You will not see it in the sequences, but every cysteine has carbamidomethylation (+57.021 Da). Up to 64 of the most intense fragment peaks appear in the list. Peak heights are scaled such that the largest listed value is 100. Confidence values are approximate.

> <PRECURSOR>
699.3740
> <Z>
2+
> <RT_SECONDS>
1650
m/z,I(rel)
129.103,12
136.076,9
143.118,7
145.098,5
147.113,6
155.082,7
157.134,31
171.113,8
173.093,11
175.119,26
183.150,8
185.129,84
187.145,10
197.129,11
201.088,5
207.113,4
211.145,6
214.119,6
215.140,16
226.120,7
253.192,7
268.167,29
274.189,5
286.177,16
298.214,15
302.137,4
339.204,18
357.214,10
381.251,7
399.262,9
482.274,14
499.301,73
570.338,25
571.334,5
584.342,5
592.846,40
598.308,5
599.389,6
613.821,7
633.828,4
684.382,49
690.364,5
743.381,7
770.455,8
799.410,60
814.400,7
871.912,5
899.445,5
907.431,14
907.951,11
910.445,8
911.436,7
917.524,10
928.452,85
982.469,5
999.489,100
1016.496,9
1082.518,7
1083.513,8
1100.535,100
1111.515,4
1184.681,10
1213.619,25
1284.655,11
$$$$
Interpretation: IALTAEDNAPQVR
Assignment confidence: secure, 99%
Modified residues: none
Elemental formula: C59H100N18O21
Precursor error: +1.7 ppm
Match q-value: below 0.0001
Order not shown by the fragments: P10-Q11
Peak assignments: y1 (175.119) | y2 (274.189) | y4 (499.301) | y5 (570.338) | y6 (684.382) | y7 (799.410) | y8 (928.452) | y9 (999.489) | y10 (1100.535) | y11 (1213.619) | y12 (1284.655) | b2 (185.129) | b3 (298.214) | b4 (399.262) | b9 (899.445) | y4-NH3 (482.274) | y8-H2O (910.445) | y9-NH3 (982.469) | y10-H2O (1082.518) | y10-NH3 (1083.513) | y11-H2O²⁺ (598.308) | y12-H2O²⁺ (633.828) | b4-H2O (381.251) | a2 (157.134) | precursor-H2O²⁺ (690.364) | int(TA-CO) (145.098) | int(TA-H2O) (155.082) | int(TA) (173.093) | int(LT-CO) (187.145) | int(LT-H2O) (197.129) | int(AE) (201.088) | int(LT) (215.140) | int(PQ) (226.120) | int(ALT-H2O) (268.167) | int(ALT) (286.177) | int(TAE) (302.137) | int(ALTA) (357.214)

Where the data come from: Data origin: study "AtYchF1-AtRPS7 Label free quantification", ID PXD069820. The specimen is from Arabidopsis thaliana. The sample: material: whole seedlings; time: 11 days old. Protein cleavage by trypsin. Setup: Orbitrap Fusion Lumos, HCD.